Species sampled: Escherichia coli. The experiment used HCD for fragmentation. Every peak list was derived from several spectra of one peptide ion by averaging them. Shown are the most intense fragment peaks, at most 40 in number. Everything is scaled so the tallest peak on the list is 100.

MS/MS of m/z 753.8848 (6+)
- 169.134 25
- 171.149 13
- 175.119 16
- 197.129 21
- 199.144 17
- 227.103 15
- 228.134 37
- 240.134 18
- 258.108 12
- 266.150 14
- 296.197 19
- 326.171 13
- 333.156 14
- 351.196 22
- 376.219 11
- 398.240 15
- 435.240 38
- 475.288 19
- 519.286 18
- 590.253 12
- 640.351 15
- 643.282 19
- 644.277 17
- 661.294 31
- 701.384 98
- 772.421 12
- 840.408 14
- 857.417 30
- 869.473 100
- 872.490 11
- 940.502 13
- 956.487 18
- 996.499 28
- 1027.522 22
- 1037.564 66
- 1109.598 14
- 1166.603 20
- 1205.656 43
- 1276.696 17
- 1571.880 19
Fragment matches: 169.134: int(PV-CO); 171.149: int(VV-CO); 197.129: int(PV); 199.144: int(VV); 227.103: int(PE); 228.134: int(VQ); 240.134: int(APA); 266.150: int(PAP); 296.197: int(PVV); 326.171: int(PEV); 333.156: int(FGQ); 351.196: y6^2; 376.219: y3; 435.240: y8^2; 475.288: y4; 519.286: y10^2; 701.384: y6; 772.421: y7; 869.473: y8; 1037.564: y10; 1205.656: y12; 1276.696: y13; 1571.880: y16
Best candidate: DAHTIGTRPDN[Deamidated]GM[Oxidation]LSLGVSYRFGQGEVAPVVAPAPAPAPEVQTK - highly likely
PTMs: deamidation on N11 and oxidation on M13; Matched intensity: 69%; Cleavages seen: 9 of 43; Order taken from the database: D1-A28, P29-V31, P33-A34, P35-A36, P39-E40, Q42-K44